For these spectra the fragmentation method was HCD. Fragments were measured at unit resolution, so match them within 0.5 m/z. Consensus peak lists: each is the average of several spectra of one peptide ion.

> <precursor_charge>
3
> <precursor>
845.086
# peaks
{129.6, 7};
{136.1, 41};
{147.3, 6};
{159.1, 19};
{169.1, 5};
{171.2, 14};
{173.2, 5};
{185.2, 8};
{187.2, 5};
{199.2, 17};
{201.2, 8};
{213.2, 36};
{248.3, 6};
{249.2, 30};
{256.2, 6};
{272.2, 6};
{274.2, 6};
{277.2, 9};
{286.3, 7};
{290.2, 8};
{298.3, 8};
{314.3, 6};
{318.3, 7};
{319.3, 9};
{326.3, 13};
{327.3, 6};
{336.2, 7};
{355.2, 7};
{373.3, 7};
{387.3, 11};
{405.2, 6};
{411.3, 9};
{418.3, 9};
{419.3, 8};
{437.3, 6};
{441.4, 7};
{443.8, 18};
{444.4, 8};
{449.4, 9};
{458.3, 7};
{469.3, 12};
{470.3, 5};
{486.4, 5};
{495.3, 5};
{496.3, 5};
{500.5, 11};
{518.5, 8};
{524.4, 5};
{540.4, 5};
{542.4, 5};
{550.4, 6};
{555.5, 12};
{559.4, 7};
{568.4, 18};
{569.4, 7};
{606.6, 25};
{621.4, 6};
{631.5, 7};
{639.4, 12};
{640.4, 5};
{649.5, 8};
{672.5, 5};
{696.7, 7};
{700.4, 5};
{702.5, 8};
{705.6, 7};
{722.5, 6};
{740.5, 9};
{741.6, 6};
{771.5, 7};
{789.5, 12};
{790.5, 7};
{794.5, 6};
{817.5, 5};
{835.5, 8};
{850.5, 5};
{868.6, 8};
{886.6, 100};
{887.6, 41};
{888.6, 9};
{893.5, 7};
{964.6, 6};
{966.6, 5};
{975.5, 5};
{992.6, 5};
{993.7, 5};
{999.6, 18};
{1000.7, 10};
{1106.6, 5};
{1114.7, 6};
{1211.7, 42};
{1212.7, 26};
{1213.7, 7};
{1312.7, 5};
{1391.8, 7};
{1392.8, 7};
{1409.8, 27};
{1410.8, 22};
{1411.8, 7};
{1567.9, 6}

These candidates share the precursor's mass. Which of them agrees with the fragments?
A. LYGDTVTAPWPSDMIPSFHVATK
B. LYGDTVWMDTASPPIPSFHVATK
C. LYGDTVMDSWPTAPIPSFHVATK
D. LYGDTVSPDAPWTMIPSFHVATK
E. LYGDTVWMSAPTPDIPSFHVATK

E fits best.

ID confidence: 99%
Labelled peaks: y8+ 886.6 | y11+ 1211.7 | y8+ iso1 887.6 | imm. Y 136.1 | a2+ 249.2 | y13+ 1409.8 | y11+ iso1 1212.7 | y11++ 606.6 | y13+ iso1 1410.8 | imm. W 159.1 | y9+ 999.6 | y8++ 443.8 | y7+ 789.5 | y5+ 555.5 | y9++ 500.5 | y9+ iso1 1000.7 | b2+ 277.2 | y3+ 319.3 | b4+ 449.4 | y4+ 418.3 | b7+ 835.5 | y8-H2O+ 868.6 | b6+ 649.5 | y6+ 702.5 | y7-H2O+ 771.5 | y13++ 705.6 | b6-H2O+ 631.5 | y7+ iso1 790.5 | b5+ 550.4 | y15+ 1567.9 | y10+ 1114.7 | y1+ 147.3 | a6+ 621.4 | y2+ 248.3 | y12+ 1312.7 | b10-H2O+ 1106.6 | y18++ 992.6 | b8+ 966.6 | b7-H2O+ 817.5